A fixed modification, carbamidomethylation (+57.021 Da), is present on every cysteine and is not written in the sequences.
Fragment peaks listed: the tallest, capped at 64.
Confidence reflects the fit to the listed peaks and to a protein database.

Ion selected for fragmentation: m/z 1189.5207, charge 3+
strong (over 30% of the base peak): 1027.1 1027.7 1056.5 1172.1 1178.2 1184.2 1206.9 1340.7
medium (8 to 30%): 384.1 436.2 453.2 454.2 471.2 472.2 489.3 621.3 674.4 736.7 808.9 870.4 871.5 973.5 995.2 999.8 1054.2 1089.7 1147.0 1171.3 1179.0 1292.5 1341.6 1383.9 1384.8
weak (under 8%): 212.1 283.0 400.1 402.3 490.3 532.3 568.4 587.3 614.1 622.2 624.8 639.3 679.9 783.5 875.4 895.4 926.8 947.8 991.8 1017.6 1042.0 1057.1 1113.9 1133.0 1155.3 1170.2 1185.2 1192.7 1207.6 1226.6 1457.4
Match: AGTATSPAGSSPAVAGGTQRPAEDSSSSEESDSEEEK 90%
Modified residues: none
Formula: C140H224N42O67
Monoisotopic mass: 3565.5412 Da
Error: -0.3 ppm
Share of listed intensity explained: 44%
Labelled peaks:
| m/z | ion |
|---|---|
| 212.1 | b3-H2O |
| 384.1 | b5-H2O |
| 402.3 | b5 |
| 471.2 | b6-H2O |
| 472.2 | b6-H2O isotope |
| 489.3 | b6 |
| 490.3 | b6 isotope |
| 568.4 | b7-H2O |
| 621.3 | y5 |
| 639.3 | b8-H2O |
| 783.5 | b10-H2O |
| 870.4 | b11-H2O |
| 947.8 | b22^2+ |
| 999.8 | y18^2+ |
| 1027.1 | y31^3+ |
| 1056.5 | b13 |
| 1089.7 | y33^3+ |
| 1147.0 | y35^3+ |
| 1171.3 | y22^2+ |
| 1206.9 | y23^2+ |
| 1226.6 | b15 |
| 1340.7 | b17 |
| 1341.6 | b17 isotope |
| 1383.9 | y27^2+ |

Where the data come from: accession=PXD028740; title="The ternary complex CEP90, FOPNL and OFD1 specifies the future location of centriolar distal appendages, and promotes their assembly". Organism(s): Homo sapiens. Experimental condition: strain: HEK293 Flp-In T-REx; material: centrosome-nucleus complexes; extract: streptavidin pull-down (BioID). Digestion: trypsin. For these measurements the instrument was Orbitrap Fusion and fragmentation was done by CID. MS2 resolution: low (0.5 m/z tolerance).